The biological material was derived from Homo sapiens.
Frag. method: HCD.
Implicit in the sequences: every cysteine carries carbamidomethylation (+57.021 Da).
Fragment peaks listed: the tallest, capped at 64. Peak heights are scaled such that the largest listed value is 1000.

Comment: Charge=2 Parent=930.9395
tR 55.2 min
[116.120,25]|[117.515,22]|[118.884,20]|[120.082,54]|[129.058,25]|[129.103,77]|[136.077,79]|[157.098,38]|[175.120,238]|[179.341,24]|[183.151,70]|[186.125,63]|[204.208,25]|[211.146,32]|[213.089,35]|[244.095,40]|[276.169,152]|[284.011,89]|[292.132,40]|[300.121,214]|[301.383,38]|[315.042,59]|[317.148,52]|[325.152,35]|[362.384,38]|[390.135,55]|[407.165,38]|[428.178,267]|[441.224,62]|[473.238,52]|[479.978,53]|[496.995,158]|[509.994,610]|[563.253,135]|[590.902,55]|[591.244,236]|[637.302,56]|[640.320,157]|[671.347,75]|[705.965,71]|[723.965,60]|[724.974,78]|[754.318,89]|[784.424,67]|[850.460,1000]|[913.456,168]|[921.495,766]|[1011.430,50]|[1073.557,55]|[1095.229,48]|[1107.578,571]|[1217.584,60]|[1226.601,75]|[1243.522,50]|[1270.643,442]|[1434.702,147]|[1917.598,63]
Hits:
  PSDQYYWAPLAQHER (99%)
Modified residues: none; Chemical formula: C85H117N23O25; Theoretical neutral mass: 1859.8591 Da; Explained intensity: 60%; Source protein: Catenin delta-1 (CTNND1, O60716); Protein's organism: Homo sapiens; Neutral mass: 1859.864 Da; Order taken from the database: P1-D3, P9-L10, A11-Q12, H13-E14
Ion assignments:
  136.077 Imm-Y
  157.098 a2
  175.120 y1
  183.151 int PL-28
  211.146 int PL
  244.095 int DQ
  292.132 int QY
  300.121 b3
  428.178 b4
  441.224 y3
  563.253 a5
  591.244 b5
  640.320 y5
  850.460 y7
  921.495 y8
  1011.430 b8
  1107.578 y9
  1270.643 y10